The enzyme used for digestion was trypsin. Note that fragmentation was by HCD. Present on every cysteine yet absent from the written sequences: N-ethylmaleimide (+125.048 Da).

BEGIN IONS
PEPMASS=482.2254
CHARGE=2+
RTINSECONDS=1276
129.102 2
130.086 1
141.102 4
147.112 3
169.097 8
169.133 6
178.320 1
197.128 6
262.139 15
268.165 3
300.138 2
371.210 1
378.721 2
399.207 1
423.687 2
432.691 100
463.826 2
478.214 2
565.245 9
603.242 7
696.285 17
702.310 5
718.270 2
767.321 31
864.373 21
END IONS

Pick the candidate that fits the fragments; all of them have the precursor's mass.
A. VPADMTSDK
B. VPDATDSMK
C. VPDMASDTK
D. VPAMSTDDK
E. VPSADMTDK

D
b and y ions matched: 9 for A, 5 for B, 5 for C, 12 for D and 7 for E.

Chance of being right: 99%
What each peak is: y1 +K 147.112; y2 +D 262.139; y4 +TD 478.214; y5 +S 565.245; y6 +M 696.285; y7 +A 767.321; y8 +P 864.373; y8 2+ 432.691; b2 +VP 197.128; b3 +A 268.165; b4 +M 399.207; b7 +STD 702.310; y1-H2O 129.102; y1-NH3 130.086; y8-H2O 2+ 423.687; a2 169.133; a4 371.210; int. PA-CO 141.102; int. PA 169.097; int. PAM 300.138; int. PAMSTD 603.242